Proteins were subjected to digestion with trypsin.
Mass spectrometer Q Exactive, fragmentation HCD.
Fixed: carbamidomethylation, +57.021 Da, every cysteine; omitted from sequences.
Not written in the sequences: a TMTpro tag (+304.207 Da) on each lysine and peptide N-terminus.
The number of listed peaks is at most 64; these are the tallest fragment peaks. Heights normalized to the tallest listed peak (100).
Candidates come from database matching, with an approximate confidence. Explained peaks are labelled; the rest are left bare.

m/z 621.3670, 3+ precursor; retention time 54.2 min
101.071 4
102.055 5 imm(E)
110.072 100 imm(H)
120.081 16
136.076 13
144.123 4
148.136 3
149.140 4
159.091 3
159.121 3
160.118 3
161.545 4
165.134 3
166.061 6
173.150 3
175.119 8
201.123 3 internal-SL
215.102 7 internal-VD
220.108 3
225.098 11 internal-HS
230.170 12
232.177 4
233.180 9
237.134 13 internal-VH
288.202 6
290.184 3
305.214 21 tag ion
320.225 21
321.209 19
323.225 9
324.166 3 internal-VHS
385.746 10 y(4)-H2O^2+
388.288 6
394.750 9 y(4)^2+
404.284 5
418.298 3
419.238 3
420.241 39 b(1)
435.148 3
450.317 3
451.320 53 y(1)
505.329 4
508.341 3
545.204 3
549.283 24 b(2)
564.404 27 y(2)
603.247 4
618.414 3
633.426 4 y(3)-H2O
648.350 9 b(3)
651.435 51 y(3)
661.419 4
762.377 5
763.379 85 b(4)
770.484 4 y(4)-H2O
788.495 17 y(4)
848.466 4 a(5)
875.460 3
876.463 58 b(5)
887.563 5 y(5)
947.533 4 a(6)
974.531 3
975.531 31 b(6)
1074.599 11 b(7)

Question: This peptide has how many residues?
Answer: It contains 11 residues.

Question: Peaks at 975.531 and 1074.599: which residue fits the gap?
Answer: The distance between the peaks is 99.068, which fits the residue mass of valine (V), 99.068.

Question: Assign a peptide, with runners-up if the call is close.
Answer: N[Deamidated]EVDLVVHSLK
Est. probability: 99%

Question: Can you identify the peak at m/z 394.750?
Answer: m/z 394.750 is labelled y(4)^2+, which refers to the last 4 residues (HSLK), charge 2+.

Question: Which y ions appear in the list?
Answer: y1, y2, y3, y4 and y5.

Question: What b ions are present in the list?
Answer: b1, b2, b3, b4, b5, b6 and b7.

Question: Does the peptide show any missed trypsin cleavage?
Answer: None were missed.